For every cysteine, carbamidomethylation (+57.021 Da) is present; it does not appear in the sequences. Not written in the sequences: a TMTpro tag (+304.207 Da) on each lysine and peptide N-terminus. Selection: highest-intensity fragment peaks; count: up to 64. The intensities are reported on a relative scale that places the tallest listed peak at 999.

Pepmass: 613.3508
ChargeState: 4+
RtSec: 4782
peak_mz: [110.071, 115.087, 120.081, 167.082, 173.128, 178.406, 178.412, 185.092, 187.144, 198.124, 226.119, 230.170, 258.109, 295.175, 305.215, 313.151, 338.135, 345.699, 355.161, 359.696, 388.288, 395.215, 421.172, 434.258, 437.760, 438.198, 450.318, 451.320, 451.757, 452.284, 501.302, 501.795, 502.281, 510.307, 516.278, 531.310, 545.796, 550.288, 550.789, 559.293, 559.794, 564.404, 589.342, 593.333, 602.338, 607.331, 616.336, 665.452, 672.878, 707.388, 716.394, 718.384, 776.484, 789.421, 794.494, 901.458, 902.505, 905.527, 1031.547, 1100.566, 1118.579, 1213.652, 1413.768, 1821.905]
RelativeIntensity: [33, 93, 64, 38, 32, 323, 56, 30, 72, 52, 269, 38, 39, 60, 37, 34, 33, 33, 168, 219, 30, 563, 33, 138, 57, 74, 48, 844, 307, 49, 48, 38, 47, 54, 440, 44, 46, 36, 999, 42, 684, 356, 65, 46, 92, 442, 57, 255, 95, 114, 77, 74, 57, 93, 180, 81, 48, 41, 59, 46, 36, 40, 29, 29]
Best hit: FHEALESILSPQETLK
ID confidence: near certain, 99%
Monoisotopic mass: 2449.3714 Da
Intensity explained: 83%
Backbone bonds with an ion: 14 of 15
Source protein: Mitochondrial genome maintenance exonuclease 1 (MGME1, Q9BQP7)
Residues: 179-194
Order not fixed by the main ion series: P11-Q12
Marked peaks: b7-18(2+) (550.789); y1 (451.320); b7(2+) (559.794); b4(2+) (395.215); b8-18(2+) (607.331); b6(2+) (516.278); y2 (564.404); b5(2+) (451.757); internal PQ (226.119); y3 (665.452); b3(2+) (359.696); y4 (794.494); internal PQE (355.161); b10-18(2+) (707.388); b9(2+) (672.878); b4 (789.421); b10(2+) (716.394); b3 (718.384); b2 (589.342); immonium F (120.081); b2(2+) (295.175); b6 (1031.547); y4-18 (776.484); b8(2+) (616.336); y6(2+) (510.307); internal PQ-28 (198.124); b1 (452.284); y6-18(2+) (501.302); b5 (902.505); b7-18 (1100.566); y5-17 (905.527); b8-18 (1213.652); internal QE (258.109); y6-17(2+) (501.795); internal SP-18 (167.082); intact tag (305.215); b7 (1118.579); internal SPQ (313.151); immonium H (110.071); internal SP (185.092); b10-18 (1413.768)

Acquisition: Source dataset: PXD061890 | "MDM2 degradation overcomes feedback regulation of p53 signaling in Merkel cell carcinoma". The sample originates from Homo sapiens. Cleaved with trypsin. Peptides were fragmented with HCD and the spectra were recorded on Orbitrap Fusion Lumos.